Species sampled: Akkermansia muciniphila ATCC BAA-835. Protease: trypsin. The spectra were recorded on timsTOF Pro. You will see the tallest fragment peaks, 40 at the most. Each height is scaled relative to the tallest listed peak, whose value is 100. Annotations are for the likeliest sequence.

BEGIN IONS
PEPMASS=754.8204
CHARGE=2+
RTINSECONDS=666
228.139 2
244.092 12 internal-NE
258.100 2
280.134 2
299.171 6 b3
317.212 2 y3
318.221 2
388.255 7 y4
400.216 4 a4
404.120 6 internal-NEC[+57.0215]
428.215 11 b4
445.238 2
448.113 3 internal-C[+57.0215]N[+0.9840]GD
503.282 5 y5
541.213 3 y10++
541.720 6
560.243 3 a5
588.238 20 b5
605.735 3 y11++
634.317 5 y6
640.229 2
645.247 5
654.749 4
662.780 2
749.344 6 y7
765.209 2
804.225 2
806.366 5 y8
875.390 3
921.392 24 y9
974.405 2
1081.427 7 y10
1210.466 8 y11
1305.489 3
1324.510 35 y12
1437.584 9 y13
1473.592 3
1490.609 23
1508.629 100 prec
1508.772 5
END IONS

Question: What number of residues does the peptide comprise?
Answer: A total of 14 residues.

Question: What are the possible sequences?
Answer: {"ALNEC[+57.0215]N[+0.9840]GDMDAAVK": 0.99}

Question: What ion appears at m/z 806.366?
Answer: The peak at m/z 806.366 is the ion y8, which here means the last 8 residues (GDMDAAVK), charge 1+.

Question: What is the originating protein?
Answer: Elongation factor Ts (tsf, B2UPX5), residues 26 to 39.